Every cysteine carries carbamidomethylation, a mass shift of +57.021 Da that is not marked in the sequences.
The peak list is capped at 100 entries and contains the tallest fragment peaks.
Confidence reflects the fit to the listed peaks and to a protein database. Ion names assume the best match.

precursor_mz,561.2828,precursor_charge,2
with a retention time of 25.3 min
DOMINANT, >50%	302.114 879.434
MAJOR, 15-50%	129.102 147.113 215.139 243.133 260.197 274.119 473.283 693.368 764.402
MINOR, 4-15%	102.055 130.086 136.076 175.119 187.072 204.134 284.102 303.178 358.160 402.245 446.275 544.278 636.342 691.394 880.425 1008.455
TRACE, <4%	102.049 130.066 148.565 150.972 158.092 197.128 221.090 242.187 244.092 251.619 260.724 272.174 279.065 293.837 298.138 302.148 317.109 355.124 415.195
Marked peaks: y9+ = 879.434, a2+ = 215.139, y8+ = 764.402, b2+ = 243.133, y7+ = 693.368, y5+ = 473.283, y3+ = 303.178, y1+ = 175.119, y6+ = 636.342, immonium E = 102.055, b3+ = 358.160, y4+ = 402.245, immonium Y = 136.076, internal DA = 187.072, y1-NH3+ = 158.092, internal DAG = 244.092, internal GY = 221.090
Proposed peptide: LEDAGYAVGAR
Assignment confidence: 99%
Chemical formula: C48H76N14O17
Theoretical neutral mass: 1120.5513 Da
Explained intensity: 44%
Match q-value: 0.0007
Protein match: Trafficking protein particle complex subunit (Os01g0708600, Q5N9C8)
Position in protein: 55-65
Stretches of unproven order: L1-E2, G9-A10

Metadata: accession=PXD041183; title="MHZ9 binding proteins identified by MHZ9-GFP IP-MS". The sample was obtained from Oryza sativa. Recorded for this sample: material: etiolated seedlings; treatment: ethylene; dose: 10 μL/L; time: 8 h ethylene, 2-day-old seedlings; extract: GFP-Trap immunoprecipitation. Digestion enzyme: trypsin. Measurements were performed with Q Exactive as the instrument.